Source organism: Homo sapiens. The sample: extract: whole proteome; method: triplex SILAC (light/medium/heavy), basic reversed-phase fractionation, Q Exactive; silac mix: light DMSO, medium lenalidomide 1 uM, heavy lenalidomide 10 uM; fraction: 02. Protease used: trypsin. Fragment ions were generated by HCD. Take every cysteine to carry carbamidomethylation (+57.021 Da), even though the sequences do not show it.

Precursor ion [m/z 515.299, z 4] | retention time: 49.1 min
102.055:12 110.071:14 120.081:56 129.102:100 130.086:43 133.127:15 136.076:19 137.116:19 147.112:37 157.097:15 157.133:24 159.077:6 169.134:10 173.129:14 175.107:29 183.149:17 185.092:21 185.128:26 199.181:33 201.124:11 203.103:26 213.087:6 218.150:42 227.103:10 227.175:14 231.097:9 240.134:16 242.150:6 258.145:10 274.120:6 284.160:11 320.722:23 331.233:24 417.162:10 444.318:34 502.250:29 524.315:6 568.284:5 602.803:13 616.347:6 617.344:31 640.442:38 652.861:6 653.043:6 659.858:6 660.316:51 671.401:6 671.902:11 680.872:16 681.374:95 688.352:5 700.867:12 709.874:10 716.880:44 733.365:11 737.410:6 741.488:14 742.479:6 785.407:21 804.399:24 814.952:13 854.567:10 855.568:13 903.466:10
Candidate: TTVKESATEEKLTPVLLAK, probability 0.99
Modified residues: none; Chemical formula: C91H160N22O31; Theoretical neutral mass: 2057.1620 Da; Backbone bonds with an ion: 11 of 18; Source protein: Dynactin subunit 2 (DCTN2, Q13561); Taxon: Homo sapiens; Order not shown by the fragments: V3-K4, E5-A7, T8-K11, P14-V15
Ion assignments: [(102.055, "Imm-E"), (129.102, "y1-H2O"), (130.086, "y1-NH3"), (147.112, "y1"), (175.107, "a2"), (185.092, "b2-H2O"), (201.124, "y2-NH3"), (203.103, "b2"), (218.150, "y2"), (284.160, "b3-H2O"), (320.722, "y6 2+"), (331.233, "y3"), (444.318, "y4"), (602.803, "b11 2+"), (640.442, "y6"), (653.043, "y18 3+"), (671.401, "y12 2+"), (700.867, "b13-H2O 2+"), (709.874, "b13 2+"), (741.488, "y7"), (814.952, "y15 2+"), (854.567, "y8")]